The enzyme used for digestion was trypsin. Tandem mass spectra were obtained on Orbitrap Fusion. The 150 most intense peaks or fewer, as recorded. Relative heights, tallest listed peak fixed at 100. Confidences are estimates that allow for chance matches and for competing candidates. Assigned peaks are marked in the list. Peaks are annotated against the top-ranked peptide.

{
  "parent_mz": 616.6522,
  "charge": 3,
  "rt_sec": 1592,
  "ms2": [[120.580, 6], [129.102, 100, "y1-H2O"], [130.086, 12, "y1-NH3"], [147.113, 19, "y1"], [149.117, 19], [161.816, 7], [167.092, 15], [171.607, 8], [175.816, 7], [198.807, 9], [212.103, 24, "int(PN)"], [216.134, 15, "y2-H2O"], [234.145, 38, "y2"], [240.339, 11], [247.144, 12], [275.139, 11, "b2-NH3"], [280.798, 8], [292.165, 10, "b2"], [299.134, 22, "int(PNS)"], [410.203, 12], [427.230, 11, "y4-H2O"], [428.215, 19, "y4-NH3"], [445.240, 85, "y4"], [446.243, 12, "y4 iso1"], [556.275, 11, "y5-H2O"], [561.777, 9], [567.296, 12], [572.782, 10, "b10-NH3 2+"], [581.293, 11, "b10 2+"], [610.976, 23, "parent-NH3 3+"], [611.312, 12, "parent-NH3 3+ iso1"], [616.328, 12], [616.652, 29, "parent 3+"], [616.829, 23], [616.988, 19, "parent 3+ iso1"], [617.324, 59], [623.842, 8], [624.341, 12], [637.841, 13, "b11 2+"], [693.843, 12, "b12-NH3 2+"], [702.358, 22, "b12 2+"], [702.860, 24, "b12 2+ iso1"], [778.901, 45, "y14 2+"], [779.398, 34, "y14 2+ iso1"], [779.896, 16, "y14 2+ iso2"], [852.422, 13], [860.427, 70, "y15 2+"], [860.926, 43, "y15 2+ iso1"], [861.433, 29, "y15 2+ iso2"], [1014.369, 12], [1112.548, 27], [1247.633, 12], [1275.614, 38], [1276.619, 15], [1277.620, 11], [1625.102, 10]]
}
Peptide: KYC[+57.0215]VRPNSGVIEPNSK (45%) / KYC[+57.0215]VRPNSGVLEPNSK (45%)
Mass alone cannot separate the I and L versions.